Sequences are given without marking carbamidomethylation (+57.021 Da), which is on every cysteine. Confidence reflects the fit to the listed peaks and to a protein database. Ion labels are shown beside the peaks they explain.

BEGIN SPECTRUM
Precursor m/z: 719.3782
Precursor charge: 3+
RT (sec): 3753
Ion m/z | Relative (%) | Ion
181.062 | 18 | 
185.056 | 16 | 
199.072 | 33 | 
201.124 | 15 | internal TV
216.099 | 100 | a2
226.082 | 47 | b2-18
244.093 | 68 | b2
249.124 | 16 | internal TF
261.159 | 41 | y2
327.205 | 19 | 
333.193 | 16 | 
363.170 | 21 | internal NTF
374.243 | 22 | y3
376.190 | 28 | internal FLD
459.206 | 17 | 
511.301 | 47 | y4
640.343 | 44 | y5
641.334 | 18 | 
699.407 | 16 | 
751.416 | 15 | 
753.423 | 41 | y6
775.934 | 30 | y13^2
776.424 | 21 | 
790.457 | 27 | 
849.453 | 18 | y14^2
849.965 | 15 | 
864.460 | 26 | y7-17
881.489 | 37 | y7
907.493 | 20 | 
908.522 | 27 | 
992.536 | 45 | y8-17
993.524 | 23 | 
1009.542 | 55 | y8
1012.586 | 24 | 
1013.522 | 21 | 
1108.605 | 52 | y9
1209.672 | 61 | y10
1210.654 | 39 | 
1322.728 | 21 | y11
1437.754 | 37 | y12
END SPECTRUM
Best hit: NENTFLDLTVQQIEHLNK (99%)
PTMs: none | Formula: C94H150N26O32 | Intensity explained: 69% | Bond coverage: 14 of 17 | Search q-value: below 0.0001 | Source protein: UTP--glucose-1-phosphate uridylyltransferase (UGP2, Q16851) | Protein positions: 134-151 | Organism: Homo sapiens

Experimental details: The sample material stems from Homo sapiens. The sample: material: kidney biopsy, formalin-fixed paraffin-embedded; clinical group: focal segmental glomerulosclerosis (children). Protease used: trypsin. Fragmentation: HCD; instrument: Q Exactive HF.